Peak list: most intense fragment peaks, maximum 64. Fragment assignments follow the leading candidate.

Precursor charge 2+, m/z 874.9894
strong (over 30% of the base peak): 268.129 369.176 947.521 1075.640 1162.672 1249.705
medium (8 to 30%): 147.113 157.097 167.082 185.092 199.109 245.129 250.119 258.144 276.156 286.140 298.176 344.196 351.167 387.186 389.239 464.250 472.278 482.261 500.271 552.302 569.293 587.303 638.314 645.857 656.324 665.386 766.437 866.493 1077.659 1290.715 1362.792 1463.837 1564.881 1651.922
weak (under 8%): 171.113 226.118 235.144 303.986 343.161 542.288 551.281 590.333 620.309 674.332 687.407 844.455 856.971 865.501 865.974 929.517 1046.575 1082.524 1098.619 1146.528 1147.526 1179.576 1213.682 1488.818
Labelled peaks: y1 +K 147.113; y2 +E 276.156; y3 +L 389.239; y4 +Y 552.302; y5 +L 665.386; y6 +T 766.437; y7 +V 865.501; y9 +PL 1075.640; y10 +S 1162.672; y11 +S 1249.705; y12 +L 1362.792; y13 +T 1463.837; y14 +T 1564.881; y15 +S 1651.922; b2 +PS 185.092; b3 +T 286.140; b4 +T 387.186; b5 +L 500.271; b6 +S 587.303; b7 +S 674.332; b2-H2O 167.082; b3-H2O 268.129; b4-H2O 369.176; b5-H2O 482.261; b6-H2O 569.293; b7-H2O 656.324; a2 157.097; a3 258.144; a5 472.278; p-H2O++ 865.974; internal SPL 298.176; internal PLVTLY 687.407
Candidate: PSTTLSSPLVTLYLEK
Confidence: 99%
Other contenders: -
Formula: C80H133N17O26
Mass error: +2.0 ppm
Explained intensity: 69%
Bond coverage: 14 of 15
Organism: Bos taurus
Order not fixed by the main ion series: P8-L9

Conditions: Organism of origin: Bos taurus. The sample: material: testes parenchyma. Digestion enzyme: trypsin. Setup: Q Exactive, HCD.